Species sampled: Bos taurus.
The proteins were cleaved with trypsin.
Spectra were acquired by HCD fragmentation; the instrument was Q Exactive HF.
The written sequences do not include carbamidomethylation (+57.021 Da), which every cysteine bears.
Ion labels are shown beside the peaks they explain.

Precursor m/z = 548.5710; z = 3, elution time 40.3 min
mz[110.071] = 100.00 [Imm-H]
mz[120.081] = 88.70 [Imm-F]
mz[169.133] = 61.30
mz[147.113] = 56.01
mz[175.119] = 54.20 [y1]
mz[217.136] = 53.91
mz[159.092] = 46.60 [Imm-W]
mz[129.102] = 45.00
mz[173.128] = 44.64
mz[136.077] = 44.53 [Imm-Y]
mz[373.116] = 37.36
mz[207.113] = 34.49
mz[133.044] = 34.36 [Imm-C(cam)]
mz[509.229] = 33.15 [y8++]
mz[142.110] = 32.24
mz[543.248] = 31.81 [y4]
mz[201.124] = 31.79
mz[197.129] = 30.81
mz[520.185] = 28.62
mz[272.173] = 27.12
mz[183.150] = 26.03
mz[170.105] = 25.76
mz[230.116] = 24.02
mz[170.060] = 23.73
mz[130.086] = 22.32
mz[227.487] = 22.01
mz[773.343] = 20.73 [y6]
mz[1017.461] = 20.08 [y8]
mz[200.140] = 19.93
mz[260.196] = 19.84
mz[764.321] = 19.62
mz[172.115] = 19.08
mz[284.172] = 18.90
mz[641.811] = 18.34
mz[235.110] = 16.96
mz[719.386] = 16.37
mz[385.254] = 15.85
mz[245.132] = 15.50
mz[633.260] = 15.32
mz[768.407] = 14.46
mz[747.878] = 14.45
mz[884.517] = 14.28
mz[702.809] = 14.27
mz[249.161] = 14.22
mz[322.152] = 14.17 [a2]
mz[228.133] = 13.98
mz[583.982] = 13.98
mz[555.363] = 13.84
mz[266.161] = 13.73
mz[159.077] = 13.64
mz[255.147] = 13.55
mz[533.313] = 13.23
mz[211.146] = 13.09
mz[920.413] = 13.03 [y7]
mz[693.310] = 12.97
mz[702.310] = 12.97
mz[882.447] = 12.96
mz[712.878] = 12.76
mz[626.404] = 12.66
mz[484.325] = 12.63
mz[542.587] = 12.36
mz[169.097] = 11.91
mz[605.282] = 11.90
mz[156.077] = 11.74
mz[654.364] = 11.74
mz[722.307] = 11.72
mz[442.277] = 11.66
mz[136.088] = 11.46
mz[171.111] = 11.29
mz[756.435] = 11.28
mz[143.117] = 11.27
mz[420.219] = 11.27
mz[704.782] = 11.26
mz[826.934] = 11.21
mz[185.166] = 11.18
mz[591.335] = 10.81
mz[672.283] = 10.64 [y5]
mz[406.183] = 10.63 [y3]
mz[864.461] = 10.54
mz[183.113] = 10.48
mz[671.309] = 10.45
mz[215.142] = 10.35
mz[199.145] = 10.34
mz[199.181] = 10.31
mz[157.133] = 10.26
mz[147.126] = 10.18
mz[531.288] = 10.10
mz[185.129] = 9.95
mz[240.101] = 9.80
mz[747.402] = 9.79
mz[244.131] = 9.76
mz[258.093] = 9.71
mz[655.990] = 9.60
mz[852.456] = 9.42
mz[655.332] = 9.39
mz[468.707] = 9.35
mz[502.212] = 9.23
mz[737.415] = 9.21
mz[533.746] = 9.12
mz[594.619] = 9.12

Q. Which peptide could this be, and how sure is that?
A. WYYNPFTEHCAR (99%)

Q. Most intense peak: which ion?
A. m/z 110.071 is identified as Imm-H, representing the immonium ion of histidine.

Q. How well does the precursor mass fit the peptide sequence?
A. Since the calculated m/z is 548.5735, the error works out to -4.6 ppm.

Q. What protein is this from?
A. Kunitz-type protease inhibitor 1 (SPINT1, Q2KJJ7), residues 385 to 396.